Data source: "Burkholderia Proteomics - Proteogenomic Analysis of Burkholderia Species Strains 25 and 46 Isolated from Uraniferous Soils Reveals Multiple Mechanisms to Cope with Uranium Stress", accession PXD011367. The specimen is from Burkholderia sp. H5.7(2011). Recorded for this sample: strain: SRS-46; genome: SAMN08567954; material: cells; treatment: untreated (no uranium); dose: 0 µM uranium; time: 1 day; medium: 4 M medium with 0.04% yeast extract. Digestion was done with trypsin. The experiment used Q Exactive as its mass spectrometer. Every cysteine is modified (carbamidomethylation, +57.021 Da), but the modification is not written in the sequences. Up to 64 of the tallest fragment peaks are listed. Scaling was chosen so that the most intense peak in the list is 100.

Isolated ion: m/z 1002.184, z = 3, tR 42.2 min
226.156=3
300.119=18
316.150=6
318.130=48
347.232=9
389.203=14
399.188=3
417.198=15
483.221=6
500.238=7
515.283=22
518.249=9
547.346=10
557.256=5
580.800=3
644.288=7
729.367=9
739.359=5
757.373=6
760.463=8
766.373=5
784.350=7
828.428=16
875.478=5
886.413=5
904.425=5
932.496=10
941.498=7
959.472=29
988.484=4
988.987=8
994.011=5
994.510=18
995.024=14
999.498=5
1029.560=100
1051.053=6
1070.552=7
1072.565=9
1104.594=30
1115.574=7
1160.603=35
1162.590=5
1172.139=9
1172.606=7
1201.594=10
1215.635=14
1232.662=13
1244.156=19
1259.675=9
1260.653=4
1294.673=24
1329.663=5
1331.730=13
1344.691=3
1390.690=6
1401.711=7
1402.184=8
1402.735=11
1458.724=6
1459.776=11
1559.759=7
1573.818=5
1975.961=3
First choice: TTDVTGSIELPKDKEMVMPGDNVSITVK, high, 99%
Order taken from the database: P11-E15, N22-V23, S24-I25, T26-K28
Labelled peaks: 1029.560 (y10), 318.130 (b3), 1160.603 (y11), 1294.673 (y24^2), 515.283 (y10^2), 1244.156 (y23^2), 300.119 (b3-18), 994.510 (y18^2), 417.198 (b4), 389.203 (a4), 1215.635 (y22^2), 932.496 (y9), 547.346 (y5), 1259.675 (y12), 518.249 (b5), 347.232 (y3), 1172.139 (y21^2), 760.463 (y7), 988.987 (b18^2 M+1), 500.238 (b5-18), 1401.711 (y26^2), 1115.574 (y20^2), 644.288 (b7-18), 1390.690 (y13), 757.373 (b8-18), 1051.053 (y19^2), 483.221 (PGDNV internal), 316.150 (TDV internal), 557.256 (b6-18), 875.478 (y8), 886.413 (b9-18), 1329.663 (b25^2), 999.498 (b10-18), 904.425 (b9), 988.484 (b18^2), 399.188 (b4-18), 580.800 (y11^2), 226.156 (PK internal), 1975.961 (b18)